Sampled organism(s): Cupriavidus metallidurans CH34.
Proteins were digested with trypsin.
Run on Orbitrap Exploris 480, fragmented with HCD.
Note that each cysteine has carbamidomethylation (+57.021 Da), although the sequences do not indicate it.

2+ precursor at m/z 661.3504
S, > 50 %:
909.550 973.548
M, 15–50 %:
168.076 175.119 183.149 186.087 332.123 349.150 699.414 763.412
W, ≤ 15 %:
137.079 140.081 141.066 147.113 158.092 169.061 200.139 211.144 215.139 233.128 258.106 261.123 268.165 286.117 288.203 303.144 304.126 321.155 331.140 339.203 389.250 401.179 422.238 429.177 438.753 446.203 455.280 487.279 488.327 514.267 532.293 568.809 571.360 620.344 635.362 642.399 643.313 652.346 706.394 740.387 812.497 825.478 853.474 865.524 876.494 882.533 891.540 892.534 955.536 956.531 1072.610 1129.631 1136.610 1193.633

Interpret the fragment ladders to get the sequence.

Given a precursor m/z of 661.3504 and a charge of 2+, the neutral mass equals 1320.686 Da.

y series (read from the C-terminus; start 19.018, water plus a proton):
y1 175.119: +156.101 = R
y2 288.203: +113.084 = L/I
y3 389.250: +101.047 = T
y ion 706.394: +317.144 = unidentified residues
y ion 763.412: +57.018 = G
y ion 876.494: +113.082 = L/I
y ion 973.548: +97.054 = P
y ion 1136.610: +163.062 = Y
y ion 1193.633: +57.023 = G
Intact peptide (MH+) less the final y ion: 128.06 = Q

b ladder (N-terminus first), start = proton (1.007):
b2 186.087: +185.080 = a mass that would fit A + N, or G + Q
b3 349.150: +163.063 = Y
b4 446.203: +97.053 = P

From these steps alone: QGYPLG(317.144 Da)TLR. Any L could be I.

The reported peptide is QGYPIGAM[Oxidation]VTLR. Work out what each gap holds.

317.144: AM[Oxidation]V, 317.141 by calculation
The peptide's calculated mass is 1320.686 Da.

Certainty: 99%
Interpreted peaks: 158.092 -> a2 | 168.076 -> b2-H2O | 169.061 -> b2-NH3 | 175.119 -> y1 | 183.149 -> internal PI-CO | 186.087 -> b2 | 211.144 -> internal PI | 215.139 -> internal TL | 233.128 -> internal YP-CO | 261.123 -> internal YP | 268.165 -> internal PIG | 288.203 -> y2 | 321.155 -> a3 | 331.140 -> b3-H2O | 332.123 -> b3-NH3 | 339.203 -> internal PIGA | 349.150 -> b3 | 389.250 -> y3 | 429.177 -> b4-NH3 | 438.753 -> y8++ | 446.203 -> b4 | 455.280 -> y9-CH4SO++ | 487.279 -> y9++ | 568.809 -> y10++ | 652.346 -> p-H2O++ | 699.414 -> y7-CH4SO | 706.394 -> y6 | 763.412 -> y7 | 812.497 -> y8-CH4SO | 876.494 -> y8 | 909.550 -> y9-CH4SO | 955.536 -> y9-H2O | 956.531 -> y9-NH3 | 973.548 -> y9 | 1072.610 -> y10-CH4SO | 1129.631 -> y11-CH4SO | 1136.610 -> y10 | 1193.633 -> y11